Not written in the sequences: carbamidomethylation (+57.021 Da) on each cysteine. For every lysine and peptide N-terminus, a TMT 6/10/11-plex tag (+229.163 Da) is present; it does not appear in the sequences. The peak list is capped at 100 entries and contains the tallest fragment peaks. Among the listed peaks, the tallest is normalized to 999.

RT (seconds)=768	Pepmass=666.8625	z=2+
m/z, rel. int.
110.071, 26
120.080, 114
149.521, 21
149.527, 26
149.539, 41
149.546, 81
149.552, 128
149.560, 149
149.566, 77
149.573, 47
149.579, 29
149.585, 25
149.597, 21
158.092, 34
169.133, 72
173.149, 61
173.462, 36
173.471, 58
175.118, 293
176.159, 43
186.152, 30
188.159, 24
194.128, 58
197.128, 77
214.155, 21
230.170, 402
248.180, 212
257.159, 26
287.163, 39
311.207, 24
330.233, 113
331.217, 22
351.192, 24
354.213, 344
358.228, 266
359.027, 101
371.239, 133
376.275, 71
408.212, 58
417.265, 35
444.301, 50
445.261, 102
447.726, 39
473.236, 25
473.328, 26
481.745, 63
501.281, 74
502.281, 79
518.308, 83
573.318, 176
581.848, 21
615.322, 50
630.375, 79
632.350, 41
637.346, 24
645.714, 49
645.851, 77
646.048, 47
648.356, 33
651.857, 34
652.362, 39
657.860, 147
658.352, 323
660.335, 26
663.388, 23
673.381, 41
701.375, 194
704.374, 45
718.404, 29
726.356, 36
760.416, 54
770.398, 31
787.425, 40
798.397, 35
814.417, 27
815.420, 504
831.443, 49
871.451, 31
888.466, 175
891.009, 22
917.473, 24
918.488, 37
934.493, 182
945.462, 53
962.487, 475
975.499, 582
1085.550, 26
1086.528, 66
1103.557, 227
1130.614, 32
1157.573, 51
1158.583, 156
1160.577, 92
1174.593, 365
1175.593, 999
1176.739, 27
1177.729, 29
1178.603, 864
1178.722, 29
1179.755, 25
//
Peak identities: y1 +R = 175.12, y3 +PV = 371.24, y4 +F = 518.31, y5 +N = 632.35, y6 +Q = 760.42, y7 +A = 831.44, y8 +G = 888.47, y9 +S = 975.50, b1 +Q = 358.23, b2 +S = 445.26, b3 +G = 502.28, b4 +A = 573.32, b5 +Q = 701.38, b6 +N = 815.42, b7 +F = 962.49, y1-NH3 = 158.09, y2-NH3 = 257.16, y3-NH3 = 354.21, y4-NH3 = 501.28, y5-NH3 = 615.32, y7-NH3 = 814.42, b6-NH3 = 798.40, b7-NH3 = 945.46, a1 = 330.23, a2 = 417.27, a5 = 673.38, a6 = 787.43, a7 = 934.49, precursor-H2O(2+) = 657.86, precursor-NH3(2+) = 658.35, internal-PV-CO = 169.13, internal-PV = 197.13, imm. F = 120.08, intact tag = 230.17
Sequences that fit:
1) QSGAQNFPVR	near certain, 99%
Formula: C55[13C]4H94N17[15N]O17
Error: -3.3 ppm
Share of listed intensity explained: 50%
Backbone bonds with an ion: 8 of 9
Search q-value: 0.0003
Protein match: Putative dynein intermediate chain protein (CTHT_0056990, G0SCF1)
Location: 203-212
Protein's organism: Chaetomium thermophilum
Neutral mass: 1331.710 Da

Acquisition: The sample was taken from Thermochaetoides thermophila. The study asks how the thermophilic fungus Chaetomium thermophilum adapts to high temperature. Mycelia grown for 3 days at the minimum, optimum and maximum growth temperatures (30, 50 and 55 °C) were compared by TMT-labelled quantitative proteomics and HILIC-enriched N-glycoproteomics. Experimental condition: strain: CGMCC 3.17990; material: mycelium; medium: CCM medium; time: 3 days growth; temperature: 30, 50 and 55 °C mixed in one TMT set; fraction: 12. Protease used: trypsin. Spectra were acquired by HCD fragmentation; the instrument was Q Exactive Plus.